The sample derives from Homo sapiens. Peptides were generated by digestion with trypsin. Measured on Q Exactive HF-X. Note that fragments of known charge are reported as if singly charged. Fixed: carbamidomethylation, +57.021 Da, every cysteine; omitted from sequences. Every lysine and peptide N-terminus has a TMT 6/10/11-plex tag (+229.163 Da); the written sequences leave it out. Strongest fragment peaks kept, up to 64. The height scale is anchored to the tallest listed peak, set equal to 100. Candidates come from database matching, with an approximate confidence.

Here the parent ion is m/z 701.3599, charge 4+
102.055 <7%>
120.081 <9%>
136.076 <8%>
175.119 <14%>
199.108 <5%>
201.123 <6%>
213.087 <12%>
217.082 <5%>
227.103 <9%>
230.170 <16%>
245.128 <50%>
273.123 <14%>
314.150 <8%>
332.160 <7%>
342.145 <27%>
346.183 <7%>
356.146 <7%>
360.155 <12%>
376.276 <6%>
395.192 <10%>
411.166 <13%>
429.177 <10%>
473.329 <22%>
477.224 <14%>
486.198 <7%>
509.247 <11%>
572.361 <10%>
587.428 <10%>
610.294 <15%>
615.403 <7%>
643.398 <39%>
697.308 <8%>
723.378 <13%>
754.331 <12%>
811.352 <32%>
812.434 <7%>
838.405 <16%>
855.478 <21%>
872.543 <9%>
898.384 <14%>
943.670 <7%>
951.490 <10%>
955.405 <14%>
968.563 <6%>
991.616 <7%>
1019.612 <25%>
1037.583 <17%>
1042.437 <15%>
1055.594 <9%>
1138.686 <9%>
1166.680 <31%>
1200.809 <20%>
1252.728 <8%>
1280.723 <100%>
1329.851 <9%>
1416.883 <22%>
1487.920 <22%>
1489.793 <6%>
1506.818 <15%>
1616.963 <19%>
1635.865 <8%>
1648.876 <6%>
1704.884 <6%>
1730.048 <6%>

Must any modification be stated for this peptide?
Modifications to report: none.

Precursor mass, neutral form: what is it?
That works out to 2801.410 Da: (m/z − 1.00728) × 4.

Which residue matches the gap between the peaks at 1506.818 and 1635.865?
The spacing of 129.047 matches glutamate (E), whose residue mass is 129.043.

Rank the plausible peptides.
KPGMFFNPEESELDLTYGNR
Probability correct: 99%
Lower-ranked matches: nothing close

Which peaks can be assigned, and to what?
102.055 is imm E; 120.081 is imm F; 136.076 is imm Y; 175.119 is y1+; 230.170 is tag ion; 346.183 is y3+; 356.146 is internal PEE; 509.247 is y4+; 587.428 is b1+; 610.294 is y5+; 723.378 is y6+; 838.405 is y7+; 872.543 is b4+; 951.490 is y8+; 991.616 is a5+; 1019.612 is b5+; 1138.686 is a6+; 1166.680 is b6+; 1252.728 is a7+; 1280.723 is b7+; 1489.793 is b9-NH3+; 1506.818 is b9+; 1635.865 is b10+; 1704.884 is b11-H2O+

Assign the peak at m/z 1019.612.
The peak at m/z 1019.612 is the ion b5+, which here means the first 5 residues (KPGMF), charge 1+.

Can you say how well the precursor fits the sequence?
The computed m/z is 701.3598; the error is therefore +0.2 ppm.

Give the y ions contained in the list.
y1, y3, y4, y5, y6, y7 and y8.